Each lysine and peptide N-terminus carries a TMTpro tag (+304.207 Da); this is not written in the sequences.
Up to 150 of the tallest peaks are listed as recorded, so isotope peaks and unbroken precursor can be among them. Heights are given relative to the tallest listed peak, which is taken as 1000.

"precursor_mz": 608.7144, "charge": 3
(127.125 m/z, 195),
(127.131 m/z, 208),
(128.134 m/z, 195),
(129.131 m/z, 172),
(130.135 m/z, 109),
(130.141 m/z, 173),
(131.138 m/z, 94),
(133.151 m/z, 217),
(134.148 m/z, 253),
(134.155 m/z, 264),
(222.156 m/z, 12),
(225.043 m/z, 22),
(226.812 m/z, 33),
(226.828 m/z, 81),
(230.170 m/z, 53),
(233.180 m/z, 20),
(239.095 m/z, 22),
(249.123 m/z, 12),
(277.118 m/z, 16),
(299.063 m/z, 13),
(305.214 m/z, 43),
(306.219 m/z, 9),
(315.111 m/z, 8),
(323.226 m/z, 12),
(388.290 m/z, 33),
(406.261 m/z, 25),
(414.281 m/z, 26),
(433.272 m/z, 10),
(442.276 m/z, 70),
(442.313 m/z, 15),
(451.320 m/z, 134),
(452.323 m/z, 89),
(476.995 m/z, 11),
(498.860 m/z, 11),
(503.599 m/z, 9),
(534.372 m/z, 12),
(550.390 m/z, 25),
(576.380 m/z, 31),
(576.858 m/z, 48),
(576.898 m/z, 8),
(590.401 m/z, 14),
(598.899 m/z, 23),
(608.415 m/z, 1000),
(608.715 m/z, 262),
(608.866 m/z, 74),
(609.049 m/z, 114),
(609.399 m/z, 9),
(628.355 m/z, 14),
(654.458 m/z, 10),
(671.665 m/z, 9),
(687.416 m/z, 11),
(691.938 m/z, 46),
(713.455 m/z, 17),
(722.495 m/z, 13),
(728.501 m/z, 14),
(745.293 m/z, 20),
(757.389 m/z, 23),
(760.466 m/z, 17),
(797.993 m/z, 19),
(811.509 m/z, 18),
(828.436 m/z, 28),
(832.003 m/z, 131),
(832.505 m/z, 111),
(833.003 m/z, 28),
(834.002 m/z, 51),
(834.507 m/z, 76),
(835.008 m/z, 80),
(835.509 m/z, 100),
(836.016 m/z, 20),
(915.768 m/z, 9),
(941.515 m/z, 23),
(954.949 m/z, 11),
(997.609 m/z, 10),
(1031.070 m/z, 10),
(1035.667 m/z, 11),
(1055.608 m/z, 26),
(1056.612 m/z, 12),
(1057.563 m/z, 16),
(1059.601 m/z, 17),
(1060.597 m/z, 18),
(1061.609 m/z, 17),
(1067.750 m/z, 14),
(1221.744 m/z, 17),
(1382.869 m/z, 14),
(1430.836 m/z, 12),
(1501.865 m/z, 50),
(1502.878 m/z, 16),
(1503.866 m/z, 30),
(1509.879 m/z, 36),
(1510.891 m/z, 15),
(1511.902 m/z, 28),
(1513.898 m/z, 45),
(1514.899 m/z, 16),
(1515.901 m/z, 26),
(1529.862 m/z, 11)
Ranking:
1. HWEAIKK: very strong, 99%
Molecular formula: C67[13C]21H141N15[15N]6O19
Calculated mass: 1823.1239 Da
Precursor error: -1.4 ppm
Explained intensity: 49%
Bond coverage: 6 of 6
Residues the ladder does not order: none
Fragment ions:
ion	m/z
tag reporter	127.125
tag reporter	127.131
tag reporter	128.134
tag reporter	129.131
tag reporter	130.135
tag reporter	130.141
tag reporter	131.138
tag reporter	133.151
tag reporter	134.148
tag reporter	134.155
intact tag	305.214
intact tag 13C	306.219
a1	414.281
b1	442.276
y2 2+	442.313
y1	451.320
y3 2+	498.860
y4 2+	534.372
y5 2+	598.899
prec 3+	608.715
prec 3+ 13C	609.049
b2	628.355
b6 2+	687.416
y6 2+	691.938
b3	757.389
b4	828.436
b5	941.515
y4	1067.750
y6	1382.869

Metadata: Proteolysis: trypsin. Instrument: Orbitrap Fusion Lumos.